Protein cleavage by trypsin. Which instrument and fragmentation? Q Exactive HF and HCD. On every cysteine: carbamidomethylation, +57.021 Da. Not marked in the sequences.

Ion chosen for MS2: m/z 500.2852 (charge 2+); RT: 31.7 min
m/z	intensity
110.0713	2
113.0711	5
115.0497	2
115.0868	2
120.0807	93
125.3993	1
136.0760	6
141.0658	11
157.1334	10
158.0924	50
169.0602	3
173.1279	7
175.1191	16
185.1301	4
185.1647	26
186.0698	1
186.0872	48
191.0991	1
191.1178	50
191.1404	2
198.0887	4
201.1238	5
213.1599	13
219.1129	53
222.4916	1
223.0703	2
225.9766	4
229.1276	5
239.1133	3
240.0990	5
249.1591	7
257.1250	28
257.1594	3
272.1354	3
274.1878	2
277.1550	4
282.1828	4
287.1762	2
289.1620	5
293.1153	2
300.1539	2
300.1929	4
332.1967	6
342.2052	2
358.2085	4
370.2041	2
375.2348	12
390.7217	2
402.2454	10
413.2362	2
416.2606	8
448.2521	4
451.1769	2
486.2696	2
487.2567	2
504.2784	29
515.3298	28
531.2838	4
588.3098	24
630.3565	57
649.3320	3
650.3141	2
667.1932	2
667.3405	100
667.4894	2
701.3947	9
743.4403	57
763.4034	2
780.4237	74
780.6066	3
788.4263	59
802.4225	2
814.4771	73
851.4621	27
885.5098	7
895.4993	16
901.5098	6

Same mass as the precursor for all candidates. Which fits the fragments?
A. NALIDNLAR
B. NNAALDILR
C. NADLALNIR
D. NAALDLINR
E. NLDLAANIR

Answer: D

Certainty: 99%
Peaks accounted for: a2 (158.0924) | b2-NH3 (169.0602) | y1 (175.1191) | b2 (186.0872) | a3 (229.1276) | b3-H2O (239.1133) | b3-NH3 (240.0990) | b3 (257.1250) | y2-NH3 (272.1354) | y2 (289.1620) | internal ALD (300.1539) | b4 (370.2041) | y3 (402.2454) | internal ALDL (413.2362) | y4 (515.3298) | y5 (630.3565) | y6 (743.4403) | y7 (814.4771) | y8 (885.5098)
Another precursor seems to contribute: FAIYETVR [z=2] - b2 (219.1129) | y2 (274.1878) | b3 (332.1967) | y3 (375.2348) | y4 (504.2784) | y5 (667.3405) | y6 (780.4237) | y7 (851.4621)